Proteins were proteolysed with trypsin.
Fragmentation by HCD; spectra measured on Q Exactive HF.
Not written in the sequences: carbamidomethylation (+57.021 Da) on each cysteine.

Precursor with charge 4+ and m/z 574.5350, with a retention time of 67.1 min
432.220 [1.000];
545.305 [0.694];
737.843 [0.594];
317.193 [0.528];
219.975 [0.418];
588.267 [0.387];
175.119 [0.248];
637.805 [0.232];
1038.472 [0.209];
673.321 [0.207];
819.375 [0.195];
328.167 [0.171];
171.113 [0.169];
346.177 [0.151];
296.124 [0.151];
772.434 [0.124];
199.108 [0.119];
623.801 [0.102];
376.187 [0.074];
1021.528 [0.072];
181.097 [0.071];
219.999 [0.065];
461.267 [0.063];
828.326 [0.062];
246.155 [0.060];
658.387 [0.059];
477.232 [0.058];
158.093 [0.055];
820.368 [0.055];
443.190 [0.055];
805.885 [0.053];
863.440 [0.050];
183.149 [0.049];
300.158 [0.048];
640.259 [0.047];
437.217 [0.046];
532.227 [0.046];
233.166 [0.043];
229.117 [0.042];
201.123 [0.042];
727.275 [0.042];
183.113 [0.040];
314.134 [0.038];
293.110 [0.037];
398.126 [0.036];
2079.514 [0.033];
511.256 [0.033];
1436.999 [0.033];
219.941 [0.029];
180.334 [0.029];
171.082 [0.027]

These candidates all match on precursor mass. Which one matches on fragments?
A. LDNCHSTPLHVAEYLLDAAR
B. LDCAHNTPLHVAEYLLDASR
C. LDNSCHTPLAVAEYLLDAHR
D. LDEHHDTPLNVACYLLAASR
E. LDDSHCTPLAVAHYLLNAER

Which one? A, LDNCHSTPLHVAEYLLDAAR. Matched b and y ions per candidate: 17 for A, 2 for B, 5 for C, 2 for D and 2 for E.

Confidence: almost certain, 99%
Ion assignments:
ion	m/z
y1	175.119
y2	246.155
y3	317.193
y4	432.220
y5	545.305
y6	658.387
y9	1021.528
b2	229.117
b5	640.259
b6	727.275
b7	828.326
b9	1038.472
b10(2+)	588.267
b11(2+)	637.805
b12(2+)	673.321
b13(2+)	737.843
b14(2+)	819.375
y1-NH3	158.093
a2	201.123
VA internal	171.113
TP-H2O internal	181.097
TP internal	199.108
EY internal	293.110
VAE internal	300.158
HVAE internal	437.217
AEYL internal	477.232